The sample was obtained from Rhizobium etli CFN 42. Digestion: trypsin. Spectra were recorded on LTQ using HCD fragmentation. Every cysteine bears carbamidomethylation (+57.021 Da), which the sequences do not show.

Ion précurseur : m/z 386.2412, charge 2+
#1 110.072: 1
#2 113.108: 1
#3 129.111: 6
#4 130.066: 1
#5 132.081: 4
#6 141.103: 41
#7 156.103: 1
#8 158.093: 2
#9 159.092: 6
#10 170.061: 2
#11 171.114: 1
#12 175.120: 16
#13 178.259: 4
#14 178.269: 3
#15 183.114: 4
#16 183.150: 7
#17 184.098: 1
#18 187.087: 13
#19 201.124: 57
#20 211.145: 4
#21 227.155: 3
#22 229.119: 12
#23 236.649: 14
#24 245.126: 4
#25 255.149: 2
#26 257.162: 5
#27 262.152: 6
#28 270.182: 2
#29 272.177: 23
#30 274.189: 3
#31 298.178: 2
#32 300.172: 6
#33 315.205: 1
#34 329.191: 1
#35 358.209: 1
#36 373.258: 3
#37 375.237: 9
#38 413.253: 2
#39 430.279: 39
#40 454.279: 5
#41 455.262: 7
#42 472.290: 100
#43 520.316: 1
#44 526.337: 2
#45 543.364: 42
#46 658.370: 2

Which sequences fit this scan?
1. DLLGVVR (0.99)

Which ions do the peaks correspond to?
{"y(1)-NH3": 158.093, "y(1)": 175.120, "a(2)": 201.124, "b(2)": 229.119, "y(2)-NH3": 257.162, "internal LGV": 270.182, "y(2)": 274.189, "y(3)": 373.258, "y(4)-NH3": 413.253, "y(4)": 430.279, "y(5)-NH3": 526.337, "y(5)": 543.364}

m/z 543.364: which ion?
Ion y(5) is the peak at m/z 543.364: the last 5 residues (LGVVR), charge 1+.

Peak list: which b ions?
b2.

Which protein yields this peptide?
Plasmid partitioning protein RepAa1 (repAa1, Q2K2R4), residues 300 to 306.